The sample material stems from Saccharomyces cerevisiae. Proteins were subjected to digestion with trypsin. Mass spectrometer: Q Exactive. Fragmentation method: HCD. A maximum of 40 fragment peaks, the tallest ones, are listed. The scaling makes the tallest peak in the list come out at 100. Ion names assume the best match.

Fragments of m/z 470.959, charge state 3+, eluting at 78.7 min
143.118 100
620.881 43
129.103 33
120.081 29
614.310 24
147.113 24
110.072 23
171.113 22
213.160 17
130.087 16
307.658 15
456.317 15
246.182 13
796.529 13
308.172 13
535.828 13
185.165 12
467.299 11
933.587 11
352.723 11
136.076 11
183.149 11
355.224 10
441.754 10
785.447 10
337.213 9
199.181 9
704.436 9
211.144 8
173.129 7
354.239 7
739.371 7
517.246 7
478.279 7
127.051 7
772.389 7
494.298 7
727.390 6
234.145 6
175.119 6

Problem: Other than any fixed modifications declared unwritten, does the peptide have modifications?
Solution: Negative.

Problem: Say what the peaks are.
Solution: 147.11 y1 +K, 246.18 y2 +V, 456.32 y4 +PI, 796.53 y8, 933.59 y9 +H, 467.30 y9^2+, 535.83 y10^2+ +H, 620.88 y12^2+ +AV, 171.11 b2 +GI, 478.28 b5 +AVH, 308.17 b6^2+ +H, 129.10 y1-H2O, 130.09 y1-NH3, 143.12 a2, 183.15 int. LP-CO, 185.17 int. IV-CO, 211.14 int. LP, 213.16 int. IV, 110.07 Imm-H

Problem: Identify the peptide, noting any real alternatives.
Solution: GIAVHHGGLLPIVK (confidence 99%)

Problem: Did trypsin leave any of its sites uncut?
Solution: Zero missed sites.

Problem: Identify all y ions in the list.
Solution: y1, y2, y4, y8, y9, y10 and y12.